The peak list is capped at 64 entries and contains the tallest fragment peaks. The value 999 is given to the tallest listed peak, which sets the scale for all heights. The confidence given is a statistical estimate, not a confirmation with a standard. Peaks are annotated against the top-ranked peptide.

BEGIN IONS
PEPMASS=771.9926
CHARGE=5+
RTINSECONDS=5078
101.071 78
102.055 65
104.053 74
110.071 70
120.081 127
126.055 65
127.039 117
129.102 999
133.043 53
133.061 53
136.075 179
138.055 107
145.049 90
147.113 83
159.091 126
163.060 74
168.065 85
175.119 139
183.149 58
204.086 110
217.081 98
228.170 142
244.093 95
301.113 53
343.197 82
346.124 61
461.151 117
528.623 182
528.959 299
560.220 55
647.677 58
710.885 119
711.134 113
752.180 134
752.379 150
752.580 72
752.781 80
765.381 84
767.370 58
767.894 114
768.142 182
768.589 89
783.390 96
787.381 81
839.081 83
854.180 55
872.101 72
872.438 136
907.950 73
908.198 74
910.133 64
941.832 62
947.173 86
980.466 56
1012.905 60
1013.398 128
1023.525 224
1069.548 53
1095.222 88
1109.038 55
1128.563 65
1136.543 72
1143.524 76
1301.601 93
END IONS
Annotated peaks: 175.12 y1+ +R; 528.96 y14+++; 1109.04 y19++; 872.44 y23+++; 910.13 y24+++ +L; 1095.22 y29+++; 752.18 y33^5; 228.17 b2+ +VK; 343.20 b3+ +D; 787.38 b7+; 1128.56 b10+ +PMI; 1136.54 b20++; 768.59 parent-NH3^5; 101.07 imm Q; 102.06 imm E; 104.05 imm M; 133.04 imm C(cam); 752.38 y33^5 isotope; 752.58 y33^5 2nd isotope; 752.78 y33^5 3rd isotope
Candidate: VKDTEDVPMILVGNKC[Carbamidomethyl]DLEDERVVGKEQGQN[Deamidated]LAR, probability 0.30; or VKDTEDVPMILVGNKC[Carbamidomethyl]DLEDERVVGKEQGQNLAR via the M+1 peak, probability 0.25; or VKDTEDVPMILVGNKC[Carbamidomethyl]DLEDERVVGKEQGQ[Deamidated]NLAR, probability 0.20; or VKDTEDVPMILVGNKC[Carbamidomethyl]DLEDERVVGKEQ[Deamidated]GQNLAR, probability 0.15; or something else, probability 0.10
Protein: Ras-related protein Rap-1A (RAP1A, P62834); Residues: 103-136; Protein's organism: Homo sapiens; Observed mass: 3854.927 Da

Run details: The biological source of the sample is Homo sapiens. Digestion: trypsin. The data were collected using HCD fragmentation.